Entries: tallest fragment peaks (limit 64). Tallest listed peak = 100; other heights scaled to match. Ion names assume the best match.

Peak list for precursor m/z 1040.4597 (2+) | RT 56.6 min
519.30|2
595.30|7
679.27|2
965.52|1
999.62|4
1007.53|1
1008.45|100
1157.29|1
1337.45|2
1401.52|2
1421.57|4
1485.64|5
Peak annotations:
| m/z | ion |
|---|---|
| 595.30 | y5 |
| 519.30 | b2 +[TMT6plex]-C[Carbamidomethyl]E |
| 679.27 | b3 +C[Carbamidomethyl] |
| 1485.64 | b10 |
Best candidate: [TMT6plex]-C[Carbamidomethyl]EC[Carbamidomethyl]PM[Oxidation]GYNLDYTGVR (prob. 90%)
Mods: a TMT 6/10/11-plex tag on the N-terminus, carbamidomethylation on C1, carbamidomethylation on C3 and oxidation on M5
Monoisotopic mass: 2078.9063 Da
Matched intensity: 12%
Bond coverage: 3 of 14
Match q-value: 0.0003
Protein: Fibrillin-2 (FBN2, P35556)
Residues: 2196-2210
Species: Homo sapiens
Order not fixed by the main ion series: C1-E2, P4-D10, Y11-R15

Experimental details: Species of origin: Homo sapiens. The sample: run type: fraction series; material: hiPSC-derived pancreatic endocrine cells and adult pancreatic islets (mixed in TMT pool); extract: basic pH reversed-phase peptide fraction. enzyme=trypsin. For these measurements the instrument was Orbitrap Fusion and fragmentation was done by CID. Expect fragment mass errors of up to 0.5 m/z.